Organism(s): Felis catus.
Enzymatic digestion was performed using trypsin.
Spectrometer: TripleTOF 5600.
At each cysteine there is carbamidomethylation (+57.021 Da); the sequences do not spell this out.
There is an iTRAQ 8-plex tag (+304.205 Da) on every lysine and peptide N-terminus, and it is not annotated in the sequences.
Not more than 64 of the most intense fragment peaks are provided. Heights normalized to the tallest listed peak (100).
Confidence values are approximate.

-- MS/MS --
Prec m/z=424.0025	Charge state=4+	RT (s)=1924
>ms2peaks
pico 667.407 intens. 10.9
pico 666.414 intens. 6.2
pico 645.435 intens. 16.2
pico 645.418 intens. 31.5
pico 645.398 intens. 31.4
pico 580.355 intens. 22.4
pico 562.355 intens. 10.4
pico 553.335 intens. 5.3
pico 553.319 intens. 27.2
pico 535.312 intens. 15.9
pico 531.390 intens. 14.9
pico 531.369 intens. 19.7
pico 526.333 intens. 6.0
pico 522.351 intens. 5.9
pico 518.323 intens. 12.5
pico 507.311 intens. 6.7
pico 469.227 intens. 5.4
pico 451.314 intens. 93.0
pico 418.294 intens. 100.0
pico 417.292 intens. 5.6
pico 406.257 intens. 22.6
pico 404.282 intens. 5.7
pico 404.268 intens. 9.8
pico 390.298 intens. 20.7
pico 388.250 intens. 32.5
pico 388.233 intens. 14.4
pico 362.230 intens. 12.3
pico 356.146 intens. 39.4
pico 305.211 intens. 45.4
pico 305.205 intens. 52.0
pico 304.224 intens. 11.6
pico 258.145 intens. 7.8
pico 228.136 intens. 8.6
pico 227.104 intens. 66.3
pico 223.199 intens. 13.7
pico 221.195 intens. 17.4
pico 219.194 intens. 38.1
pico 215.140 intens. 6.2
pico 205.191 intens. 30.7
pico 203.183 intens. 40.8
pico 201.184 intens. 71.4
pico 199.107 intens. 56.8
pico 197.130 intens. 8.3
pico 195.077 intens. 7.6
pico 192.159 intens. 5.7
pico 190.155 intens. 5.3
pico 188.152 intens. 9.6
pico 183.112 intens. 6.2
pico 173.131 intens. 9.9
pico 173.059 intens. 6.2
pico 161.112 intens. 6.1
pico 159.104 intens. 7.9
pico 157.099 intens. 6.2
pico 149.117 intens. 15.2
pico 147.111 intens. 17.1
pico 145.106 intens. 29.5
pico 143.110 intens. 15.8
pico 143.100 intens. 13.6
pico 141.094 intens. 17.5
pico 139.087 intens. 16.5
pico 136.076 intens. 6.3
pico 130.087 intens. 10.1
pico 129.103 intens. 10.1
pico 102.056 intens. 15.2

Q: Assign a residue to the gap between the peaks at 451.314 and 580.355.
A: For a gap of 129.041, the match is glutamate (E), with residue mass 129.043.

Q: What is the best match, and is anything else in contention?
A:
1. ILNPEEIEK (confidence 0.99)

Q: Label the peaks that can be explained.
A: [(305.21, "intact tag"), (390.30, "a1"), (418.29, "b1"), (451.31, "y1"), (469.23, "int(PEEI)"), (580.36, "y2"), (645.42, "b3")]

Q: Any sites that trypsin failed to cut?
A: Zero missed sites.

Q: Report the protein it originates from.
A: Proteasome subunit alpha type (PSMA7, A0ABI7WH12), residues 269 to 277.

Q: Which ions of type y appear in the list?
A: y1 and y2.